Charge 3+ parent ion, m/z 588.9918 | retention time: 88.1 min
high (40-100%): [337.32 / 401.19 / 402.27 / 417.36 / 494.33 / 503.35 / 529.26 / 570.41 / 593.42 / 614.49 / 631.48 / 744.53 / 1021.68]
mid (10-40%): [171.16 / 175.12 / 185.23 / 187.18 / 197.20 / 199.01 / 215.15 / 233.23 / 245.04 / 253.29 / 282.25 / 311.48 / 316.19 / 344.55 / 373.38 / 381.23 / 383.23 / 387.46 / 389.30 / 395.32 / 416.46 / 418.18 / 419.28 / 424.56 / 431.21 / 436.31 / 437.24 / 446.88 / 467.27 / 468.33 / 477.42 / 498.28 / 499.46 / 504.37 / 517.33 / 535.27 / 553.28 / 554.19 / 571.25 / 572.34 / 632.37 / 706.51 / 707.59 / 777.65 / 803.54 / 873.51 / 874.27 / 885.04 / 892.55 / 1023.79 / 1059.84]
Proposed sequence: SHGIVVIADEIQTGLGR
How sure: 0.99
Competing matches: -
Modifications: none; Calculated mass: 1763.9530 Da; Precursor error: +0.3 ppm; Intensity explained: 42%; Bond coverage: 12 of 16; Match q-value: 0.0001; From protein: Ornithine aminotransferase, putative (DR_1415, Q9RUH1); Residues: 270-286; Precursor neutral mass: 1763.954 Da; Residues the ladder does not order: S1-G3, G14-G16
Peak identities:
175.12	y1
402.27	y4
503.35	y5
631.48	y6
316.19	y6^2
744.53	y7
873.51	y8
282.25	b3
395.32	b4
494.33	b5
593.42	b6
706.51	b7
777.65	b8
389.30	b8^2
892.55	b9
446.88	b9^2
1021.68	b10
215.15	y2-NH3
197.20	a2
504.37	y5 isotope
632.37	y6 isotope
707.59	b7 isotope

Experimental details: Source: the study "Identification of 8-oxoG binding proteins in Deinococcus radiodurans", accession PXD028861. Species: Deinococcus radiodurans R1 = ATCC 13939 = DSM 20539. The sample: strain: R1 (ATCC 13939); material: whole-cell lysate; genotype: wild type; treatment: 8-oxoG-modified RNA bait; medium: TGY; time: harvested at OD600 0.8; extract: RNA affinity pull-down eluate. Digestion: trypsin. Precursor fragmentation: HCD. MS2 resolution: low (0.5 m/z tolerance).